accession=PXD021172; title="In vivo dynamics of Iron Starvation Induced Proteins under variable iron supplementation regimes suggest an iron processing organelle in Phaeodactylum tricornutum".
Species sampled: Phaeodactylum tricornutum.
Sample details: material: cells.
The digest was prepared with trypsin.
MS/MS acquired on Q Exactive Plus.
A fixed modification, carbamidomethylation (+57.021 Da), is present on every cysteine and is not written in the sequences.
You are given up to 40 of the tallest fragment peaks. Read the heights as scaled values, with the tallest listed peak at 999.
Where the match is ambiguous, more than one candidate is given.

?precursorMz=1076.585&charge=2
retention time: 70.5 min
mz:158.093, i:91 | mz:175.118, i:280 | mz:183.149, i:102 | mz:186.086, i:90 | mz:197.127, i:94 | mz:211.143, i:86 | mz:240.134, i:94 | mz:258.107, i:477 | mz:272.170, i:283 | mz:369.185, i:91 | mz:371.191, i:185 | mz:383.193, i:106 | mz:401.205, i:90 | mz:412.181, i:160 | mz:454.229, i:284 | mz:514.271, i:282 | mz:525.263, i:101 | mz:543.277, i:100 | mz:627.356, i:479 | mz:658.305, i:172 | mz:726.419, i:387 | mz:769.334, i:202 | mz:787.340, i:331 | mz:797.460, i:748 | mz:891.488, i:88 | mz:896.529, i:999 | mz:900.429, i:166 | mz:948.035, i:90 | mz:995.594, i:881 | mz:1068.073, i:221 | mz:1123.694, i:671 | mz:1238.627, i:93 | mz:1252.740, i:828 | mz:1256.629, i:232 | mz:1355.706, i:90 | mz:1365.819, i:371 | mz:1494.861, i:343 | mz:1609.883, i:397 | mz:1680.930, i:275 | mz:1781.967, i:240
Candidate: AGELTADEIEKVVAVIQNPR
Reliability: 0.99
Not ruled out: nothing close
Modified residues: none | Molecular formula: C93H158N26O32 | Explained intensity: 94% | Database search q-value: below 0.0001 | From protein: 40S ribosomal protein S18 (PHATRDRAFT_30486, B7GB86) | Organism: Phaeodactylum tricornutum | Precursor neutral mass: 2151.155 Da
Peak annotations:
175.118: y1
272.170: y2
514.271: y4
627.356: y5
726.419: y6
797.460: y7
896.529: y8
995.594: y9
1123.694: y10
1252.740: y11
1365.819: y12
1494.861: y13
1609.883: y14
1680.930: y15
1781.967: y16
891.488: y16++
948.035: y17++
258.107: b3
371.191: b4
543.277: b6
658.305: b7
787.340: b8
900.429: b9
1256.629: b12
1355.706: b13
158.093: y1-NH3
369.185: y3-NH3
454.229: b5-H2O
525.263: b6-H2O
769.334: b8-H2O
1238.627: b12-H2O
1068.073: precursor-NH3++
401.205: int GELT